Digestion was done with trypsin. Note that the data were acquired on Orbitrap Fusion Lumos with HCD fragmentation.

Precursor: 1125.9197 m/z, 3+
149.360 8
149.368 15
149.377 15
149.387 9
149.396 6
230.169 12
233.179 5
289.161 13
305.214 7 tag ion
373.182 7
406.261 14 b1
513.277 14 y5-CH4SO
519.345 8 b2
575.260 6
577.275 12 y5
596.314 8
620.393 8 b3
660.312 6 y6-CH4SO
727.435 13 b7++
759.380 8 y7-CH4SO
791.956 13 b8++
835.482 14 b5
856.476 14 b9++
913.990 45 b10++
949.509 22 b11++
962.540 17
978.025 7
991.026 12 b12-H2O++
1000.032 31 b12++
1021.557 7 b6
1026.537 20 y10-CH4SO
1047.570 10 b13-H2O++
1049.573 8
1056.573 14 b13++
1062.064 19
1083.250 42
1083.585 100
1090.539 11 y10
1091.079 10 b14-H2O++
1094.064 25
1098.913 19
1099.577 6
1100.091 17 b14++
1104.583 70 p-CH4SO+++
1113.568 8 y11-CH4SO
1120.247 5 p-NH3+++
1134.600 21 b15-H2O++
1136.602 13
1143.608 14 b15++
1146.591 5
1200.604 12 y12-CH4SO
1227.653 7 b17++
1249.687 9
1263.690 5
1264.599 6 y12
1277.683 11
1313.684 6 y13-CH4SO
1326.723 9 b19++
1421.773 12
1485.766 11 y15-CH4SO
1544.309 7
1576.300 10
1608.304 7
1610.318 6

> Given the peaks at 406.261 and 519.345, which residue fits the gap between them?
Spacing 113.084 -> leucine or isoleucine (L/I), residue mass 113.084.

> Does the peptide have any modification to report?
Yes, as follows: a TMTpro tag on the N-terminus, a TMTpro tag on K7, oxidation on M20 and oxidation on M23.

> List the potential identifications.
  [TMTpro]-TITSQWK[TMTpro]EEDATLSSPAVVM[Oxidation]PTM[Oxidation]GR | 99%